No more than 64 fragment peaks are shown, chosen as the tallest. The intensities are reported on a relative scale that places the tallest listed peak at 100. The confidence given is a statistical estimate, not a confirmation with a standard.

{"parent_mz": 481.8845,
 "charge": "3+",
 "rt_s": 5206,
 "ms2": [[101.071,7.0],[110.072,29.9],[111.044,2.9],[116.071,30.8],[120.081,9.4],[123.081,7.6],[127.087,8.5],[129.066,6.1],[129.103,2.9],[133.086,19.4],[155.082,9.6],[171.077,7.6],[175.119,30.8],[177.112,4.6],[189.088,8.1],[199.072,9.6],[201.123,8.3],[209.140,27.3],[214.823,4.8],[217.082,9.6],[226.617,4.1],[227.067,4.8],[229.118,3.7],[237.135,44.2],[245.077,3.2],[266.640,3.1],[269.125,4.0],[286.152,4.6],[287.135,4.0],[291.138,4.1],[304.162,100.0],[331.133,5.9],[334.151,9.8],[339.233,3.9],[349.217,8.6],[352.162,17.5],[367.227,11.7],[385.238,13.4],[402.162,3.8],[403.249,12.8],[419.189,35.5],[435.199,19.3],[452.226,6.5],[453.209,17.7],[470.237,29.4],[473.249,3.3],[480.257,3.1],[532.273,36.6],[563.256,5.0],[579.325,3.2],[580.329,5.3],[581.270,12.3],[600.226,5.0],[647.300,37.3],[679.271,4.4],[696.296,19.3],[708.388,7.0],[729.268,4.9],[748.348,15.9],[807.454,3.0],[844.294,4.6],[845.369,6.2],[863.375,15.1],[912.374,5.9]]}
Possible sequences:
  HVDTQDTDLDER (confident)
PTMs: none
Elemental formula: C57H90N18O26
Cleavages seen: 10 of 11
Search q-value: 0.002
Taxon: Candidatus Nitrospira
Identified fragments: imm. Q (101.071), imm. H (110.072), y1 (175.119), int DT-CO (189.088), int DT-H2O (199.072), int DL-CO (201.123), a2 (209.140), int DT (217.082), int DE-H2O (227.067), int DL (229.118), b2 (237.135), int DE (245.077), y4 2+ (266.640), y2-H2O (286.152), y2-NH3 (287.135), b5 2+ (291.138), y2 (304.162), b3-H2O (334.151), b3 (352.162), y3-NH3 (402.162), y3 (419.189), b4-H2O (435.199), b4 (453.209), y4 (532.273), b5-H2O (563.256), b5 (581.270), y5 (647.300), b6-NH3 (679.271), b6 (696.296), y6 (748.348), y7-H2O (845.369), y7 (863.375), b8 (912.374)

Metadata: Species: Candidatus Nitrospira inopinata. Protein digestion was performed with trypsin. For these measurements the instrument was Q Exactive HF and fragmentation was done by HCD.